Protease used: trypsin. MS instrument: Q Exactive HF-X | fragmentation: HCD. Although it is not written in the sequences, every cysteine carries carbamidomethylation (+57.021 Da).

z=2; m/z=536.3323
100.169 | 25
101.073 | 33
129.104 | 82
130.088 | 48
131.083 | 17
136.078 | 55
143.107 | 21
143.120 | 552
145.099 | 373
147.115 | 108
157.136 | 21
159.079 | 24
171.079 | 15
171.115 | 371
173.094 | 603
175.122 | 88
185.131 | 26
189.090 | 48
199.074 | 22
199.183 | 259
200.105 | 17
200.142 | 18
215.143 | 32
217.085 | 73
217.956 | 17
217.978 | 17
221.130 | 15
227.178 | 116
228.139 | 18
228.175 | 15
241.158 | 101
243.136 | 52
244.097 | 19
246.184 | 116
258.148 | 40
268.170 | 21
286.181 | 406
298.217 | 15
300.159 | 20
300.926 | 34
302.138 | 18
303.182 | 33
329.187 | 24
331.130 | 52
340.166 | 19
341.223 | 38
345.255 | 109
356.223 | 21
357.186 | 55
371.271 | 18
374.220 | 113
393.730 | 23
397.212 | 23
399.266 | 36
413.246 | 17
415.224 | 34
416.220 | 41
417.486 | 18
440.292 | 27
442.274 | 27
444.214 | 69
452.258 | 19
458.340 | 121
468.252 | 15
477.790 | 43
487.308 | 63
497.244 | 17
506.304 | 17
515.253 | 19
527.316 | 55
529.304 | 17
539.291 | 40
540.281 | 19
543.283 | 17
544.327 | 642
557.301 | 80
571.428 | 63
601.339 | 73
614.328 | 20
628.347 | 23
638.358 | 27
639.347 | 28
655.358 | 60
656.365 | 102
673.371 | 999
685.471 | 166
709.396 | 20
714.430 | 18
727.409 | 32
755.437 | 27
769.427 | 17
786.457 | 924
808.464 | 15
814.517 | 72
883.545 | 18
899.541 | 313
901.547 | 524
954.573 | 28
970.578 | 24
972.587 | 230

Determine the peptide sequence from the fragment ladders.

For precursor m/z 536.3323 and charge 2+: neutral mass 1070.650 Da.

y ions: C-terminus first, starting mass water plus a proton (19.018):
y1 147.115: +128.097 = K
y2 246.184: +99.069 = V
y3 345.255: +99.071 = V
y4 458.340: +113.085 = L/I
y5 571.428: +113.088 = L/I
y6 685.471: +114.043 = N
y7 814.517: +129.046 = E
y8 901.547: +87.030 = S
y9 972.587: +71.040 = A
How far from the last y ion to MH+? 99.07 = V

b ladder, starting at 1.007 for a proton, read from the N-terminus:
b2 171.115: +170.108 = tentatively A + V, or G + L/I, order unknown
b3 258.148: +87.033 = S
b ion 614.328: +356.180 = a gap, not read here
b ion 727.409: +113.081 = L/I
MH+ minus water minus the last b ion: 326.24 = a gap, not read here

For the matched peptide, VASENILVVK, the calculated mass is 1070.634 Da. The ladders do not distinguish L from I.

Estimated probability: 0.99
Marked peaks: 129.104 [y1-H2O] | 130.088 [y1-NH3] | 143.120 [a2] | 147.115 [y1] | 171.115 [b2] | 228.175 [y2-H2O] | 246.184 [y2] | 258.148 [b3] | 331.130 [internal-SEN] | 341.223 [internal-NIL] | 345.255 [y3] | 440.292 [internal-NILV] | 442.274 [y8-H2O²⁺] | 444.214 [internal-SENI] | 458.340 [y4] | 477.790 [y9-H2O²⁺] | 571.428 [y5] | 614.328 [b6] | 685.471 [y6] | 709.396 [b7-H2O] | 727.409 [b7] | 808.464 [b8-H2O] | 814.517 [y7] | 883.545 [y8-H2O] | 901.547 [y8] | 954.573 [y9-H2O] | 972.587 [y9]